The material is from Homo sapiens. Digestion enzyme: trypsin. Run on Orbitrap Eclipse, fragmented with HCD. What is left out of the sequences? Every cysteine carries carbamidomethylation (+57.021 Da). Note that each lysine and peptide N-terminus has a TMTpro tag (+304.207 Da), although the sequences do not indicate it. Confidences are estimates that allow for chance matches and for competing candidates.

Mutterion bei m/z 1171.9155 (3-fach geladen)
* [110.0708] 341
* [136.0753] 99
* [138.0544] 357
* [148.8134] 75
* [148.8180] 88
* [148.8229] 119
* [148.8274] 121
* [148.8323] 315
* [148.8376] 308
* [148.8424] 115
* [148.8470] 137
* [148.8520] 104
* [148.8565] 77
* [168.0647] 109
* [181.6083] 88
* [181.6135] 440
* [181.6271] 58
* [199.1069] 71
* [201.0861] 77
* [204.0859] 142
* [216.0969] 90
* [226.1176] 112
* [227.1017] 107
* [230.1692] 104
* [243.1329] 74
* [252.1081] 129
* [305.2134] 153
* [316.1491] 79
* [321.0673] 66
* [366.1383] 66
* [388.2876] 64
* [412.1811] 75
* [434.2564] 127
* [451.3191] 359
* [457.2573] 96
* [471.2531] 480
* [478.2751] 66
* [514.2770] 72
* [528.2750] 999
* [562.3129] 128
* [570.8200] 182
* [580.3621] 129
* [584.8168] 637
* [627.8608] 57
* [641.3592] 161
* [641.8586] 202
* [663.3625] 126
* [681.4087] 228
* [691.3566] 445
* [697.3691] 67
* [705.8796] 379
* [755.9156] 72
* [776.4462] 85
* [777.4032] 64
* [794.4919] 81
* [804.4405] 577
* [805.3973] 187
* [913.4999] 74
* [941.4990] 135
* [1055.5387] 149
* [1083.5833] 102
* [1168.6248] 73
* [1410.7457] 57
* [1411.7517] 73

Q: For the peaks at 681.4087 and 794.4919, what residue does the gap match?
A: Gap: 113.0832 | Match: leucine or isoleucine (L/I) | Residue mass: 113.0841

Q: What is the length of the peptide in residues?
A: Its length is 25 residues.

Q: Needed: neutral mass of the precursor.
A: 3512.725 Da [(m/z − 1.00728) × 3].

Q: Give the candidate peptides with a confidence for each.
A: EQELHNLLEVVSQCCEASSSDITEK
Estimated probability: 0.99

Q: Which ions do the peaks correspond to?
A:
ion	m/z
b6++	528.2750
b7++	584.8168
b4	804.4405
b5++	471.2531
b3	691.3566
b9++	705.8796
y1	451.3191
Imm-H	110.0708
y3	681.4087
b8++ 13C	641.8586
b8++	641.3592
cleaved tag	305.2134
b6	1055.5387
b5	941.4990
HN internal	252.1081
y2	580.3621
b2	562.3129
b1	434.2564
a3	663.3625
y7	1083.5833
SQ internal	216.0969
a4	776.4462
y4	794.4919
SDI internal	316.1491
EA internal	201.0861
a5	913.4999
EL internal	243.1329
b9 13C	1411.7517
b7	1168.6248
b9-NH3++	697.3691
CC internal	321.0673
LHNL internal	478.2751
b9	1410.7457